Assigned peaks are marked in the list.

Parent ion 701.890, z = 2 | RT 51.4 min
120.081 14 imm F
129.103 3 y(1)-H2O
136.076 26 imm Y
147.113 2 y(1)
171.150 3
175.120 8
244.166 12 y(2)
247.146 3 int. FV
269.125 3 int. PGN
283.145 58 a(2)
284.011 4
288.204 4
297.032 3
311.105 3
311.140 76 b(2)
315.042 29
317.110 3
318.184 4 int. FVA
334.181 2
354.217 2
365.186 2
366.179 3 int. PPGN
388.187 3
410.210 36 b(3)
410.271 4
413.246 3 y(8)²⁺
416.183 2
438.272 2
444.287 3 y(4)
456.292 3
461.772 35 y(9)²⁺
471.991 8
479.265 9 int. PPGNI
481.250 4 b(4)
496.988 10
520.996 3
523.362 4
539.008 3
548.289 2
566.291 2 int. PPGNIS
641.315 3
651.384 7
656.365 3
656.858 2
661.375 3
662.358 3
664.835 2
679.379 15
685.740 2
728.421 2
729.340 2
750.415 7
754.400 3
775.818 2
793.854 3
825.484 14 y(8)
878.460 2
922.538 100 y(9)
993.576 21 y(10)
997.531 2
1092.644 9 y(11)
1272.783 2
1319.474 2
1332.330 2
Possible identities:
1) YFVAPPGNISLPK (firm, 99%)
Formula: C68H103N15O17
Theoretical neutral mass: 1401.7656 Da
Bonds covered: 7 of 12
Protein: Glutamyl-tRNA(Gln) amidotransferase subunit C, mitochondrial (GATC, O43716)
Location: 114-126
Residues whose order the peaks leave open: Y1-F2, P6-I9, S10-L11

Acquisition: Sample: Homo sapiens. Precursor fragmentation: HCD.